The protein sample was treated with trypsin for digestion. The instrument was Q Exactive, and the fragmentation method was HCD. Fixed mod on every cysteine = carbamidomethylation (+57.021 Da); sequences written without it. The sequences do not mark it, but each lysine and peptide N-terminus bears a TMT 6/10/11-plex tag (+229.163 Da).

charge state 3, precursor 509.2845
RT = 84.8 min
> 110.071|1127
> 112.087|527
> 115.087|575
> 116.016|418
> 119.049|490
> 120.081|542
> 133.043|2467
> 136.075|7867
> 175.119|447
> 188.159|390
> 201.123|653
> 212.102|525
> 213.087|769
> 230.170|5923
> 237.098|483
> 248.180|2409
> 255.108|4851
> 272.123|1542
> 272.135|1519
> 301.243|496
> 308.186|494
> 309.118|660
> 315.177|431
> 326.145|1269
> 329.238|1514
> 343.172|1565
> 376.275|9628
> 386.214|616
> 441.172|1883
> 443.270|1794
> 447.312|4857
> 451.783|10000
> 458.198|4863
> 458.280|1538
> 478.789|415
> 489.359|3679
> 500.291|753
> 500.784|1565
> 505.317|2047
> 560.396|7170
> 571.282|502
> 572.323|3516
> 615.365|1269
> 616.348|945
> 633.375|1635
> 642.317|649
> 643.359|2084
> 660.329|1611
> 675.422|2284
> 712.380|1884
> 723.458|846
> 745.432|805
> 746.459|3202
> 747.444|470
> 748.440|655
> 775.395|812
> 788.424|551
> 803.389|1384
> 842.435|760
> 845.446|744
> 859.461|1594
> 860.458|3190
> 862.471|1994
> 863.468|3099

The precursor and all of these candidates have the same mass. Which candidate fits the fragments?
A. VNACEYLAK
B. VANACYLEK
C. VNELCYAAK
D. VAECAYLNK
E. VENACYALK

Choice E, VENACYALK. Matched b and y ions: 6 for A, 3 for B, 5 for C, 2 for D and 9 for E.

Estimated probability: 99%
Fragment assignments: 133.04: C(cam) immonium, 136.08: Y immonium, 230.17: cleaved tag, 301.24: a(1)+, 329.24: b(1)+, 376.28: y(1)+, 458.28: b(2)+, 489.36: y(2)+, 560.40: y(3)+, 572.32: b(3)+, 615.37: a(4)+, 643.36: b(4)+, 723.46: y(4)+, 775.40: a(5)+, 803.39: b(5)+